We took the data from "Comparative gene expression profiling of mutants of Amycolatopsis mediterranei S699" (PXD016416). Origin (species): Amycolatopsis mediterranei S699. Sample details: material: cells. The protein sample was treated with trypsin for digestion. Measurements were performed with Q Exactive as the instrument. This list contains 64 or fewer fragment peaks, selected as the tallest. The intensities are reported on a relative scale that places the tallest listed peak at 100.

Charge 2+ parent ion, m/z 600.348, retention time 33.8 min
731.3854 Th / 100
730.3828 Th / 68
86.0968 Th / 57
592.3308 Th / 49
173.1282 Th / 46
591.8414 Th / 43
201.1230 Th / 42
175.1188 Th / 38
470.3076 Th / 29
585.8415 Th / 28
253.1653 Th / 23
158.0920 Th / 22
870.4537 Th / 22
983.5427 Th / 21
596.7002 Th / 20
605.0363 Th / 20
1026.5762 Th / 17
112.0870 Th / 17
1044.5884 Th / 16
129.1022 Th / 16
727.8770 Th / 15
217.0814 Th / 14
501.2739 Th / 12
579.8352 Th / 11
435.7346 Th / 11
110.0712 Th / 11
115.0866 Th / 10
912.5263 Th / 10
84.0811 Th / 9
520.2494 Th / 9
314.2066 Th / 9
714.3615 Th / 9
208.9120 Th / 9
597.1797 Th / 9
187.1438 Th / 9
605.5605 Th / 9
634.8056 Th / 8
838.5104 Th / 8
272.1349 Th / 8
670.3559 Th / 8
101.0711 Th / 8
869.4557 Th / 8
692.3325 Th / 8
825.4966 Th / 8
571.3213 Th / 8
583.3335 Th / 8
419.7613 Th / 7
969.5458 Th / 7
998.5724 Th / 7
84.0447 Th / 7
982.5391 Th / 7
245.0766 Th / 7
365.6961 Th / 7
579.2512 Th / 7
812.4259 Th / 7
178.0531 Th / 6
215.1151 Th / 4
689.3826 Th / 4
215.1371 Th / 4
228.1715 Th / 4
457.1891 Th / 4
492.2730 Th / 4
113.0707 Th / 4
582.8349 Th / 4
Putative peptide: SLLRPLSGSGGR
Probability: 90%
Mods: none | Theoretical neutral mass: 1198.6782 Da | Share of listed intensity explained: 36% | Bond coverage: 5 of 11 | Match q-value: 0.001 | Measured neutral mass: 1198.681 Da
Explained peaks:
  175.1188 y1
  520.2494 y6
  730.3828 y8
  365.6961 y8(2+)
  201.1230 b2
  314.2066 b3
  470.3076 b4
  158.0920 y1-NH3
  215.1151 y2-NH3
  272.1349 y3-NH3
  869.4557 y9-NH3
  982.5391 y10-NH3
  173.1282 a2
  86.0968 imm. L/I
  112.0870 imm. R-NH3